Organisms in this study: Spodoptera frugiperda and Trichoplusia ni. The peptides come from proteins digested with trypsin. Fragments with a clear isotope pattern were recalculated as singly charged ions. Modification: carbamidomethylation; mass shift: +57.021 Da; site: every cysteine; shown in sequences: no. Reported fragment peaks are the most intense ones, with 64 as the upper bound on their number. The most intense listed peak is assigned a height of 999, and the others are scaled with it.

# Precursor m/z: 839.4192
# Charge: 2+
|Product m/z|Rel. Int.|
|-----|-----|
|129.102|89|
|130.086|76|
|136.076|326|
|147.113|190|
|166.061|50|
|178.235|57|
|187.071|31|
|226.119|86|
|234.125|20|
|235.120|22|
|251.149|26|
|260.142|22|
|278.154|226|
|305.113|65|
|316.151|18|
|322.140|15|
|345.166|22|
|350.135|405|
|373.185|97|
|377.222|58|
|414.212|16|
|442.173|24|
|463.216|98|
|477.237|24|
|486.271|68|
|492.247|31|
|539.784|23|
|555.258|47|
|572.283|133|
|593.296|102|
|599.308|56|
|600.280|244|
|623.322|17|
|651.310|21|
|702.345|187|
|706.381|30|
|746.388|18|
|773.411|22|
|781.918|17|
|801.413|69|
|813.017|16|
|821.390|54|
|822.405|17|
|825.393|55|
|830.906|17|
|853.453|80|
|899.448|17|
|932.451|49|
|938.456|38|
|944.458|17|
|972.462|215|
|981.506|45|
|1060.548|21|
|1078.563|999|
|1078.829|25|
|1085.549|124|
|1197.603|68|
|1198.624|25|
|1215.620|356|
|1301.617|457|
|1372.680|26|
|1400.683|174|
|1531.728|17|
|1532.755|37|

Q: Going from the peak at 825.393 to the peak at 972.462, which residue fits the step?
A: Gap: 147.069 | Match: phenylalanine (F) | Residue mass: 147.068

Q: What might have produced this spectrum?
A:
  DAYIHPQFITDVMK	99%

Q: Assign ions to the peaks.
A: 147.113 y1 | 278.154 y2 | 377.222 y3 | 492.247 y4 | 593.296 y5 | 706.381 y6 | 853.453 y7 | 981.506 y8 | 1078.563 y9 | 539.784 y9++ | 1215.620 y10 | 746.388 y12++ | 187.071 b2 | 350.135 b3 | 463.216 b4 | 600.280 b5 | 825.393 b7 | 972.462 b8 | 1085.549 b9 | 1301.617 b11 | 651.310 b11++ | 1400.683 b12 | 1531.728 b13 | 129.102 y1-H2O | 130.086 y1-NH3 | 260.142 y2-H2O | 1060.548 y9-H2O | 1197.603 y10-H2O | 599.308 y10-H2O++ | 322.140 a3 | 572.283 a5 | 944.458 a8 | 830.906 precursor-NH3++ | 226.119 int. PQ | 235.120 int. HP | 251.149 int. IH | 316.151 int. TDV | 373.185 int. PQF | 414.212 int. YIH | 477.237 int. FITD | 486.271 int. PQFI | 702.345 int. PQFITD | 136.076 immonium Y

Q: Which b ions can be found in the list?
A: b2, b3, b4, b5, b7, b8, b9, b11, b12 and b13.

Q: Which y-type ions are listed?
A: y1, y2, y3, y4, y5, y6, y7, y8, y9, y10 and y12.

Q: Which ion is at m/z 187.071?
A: For m/z 187.071, the assignment is b2: the first 2 residues (DA), charge 1+.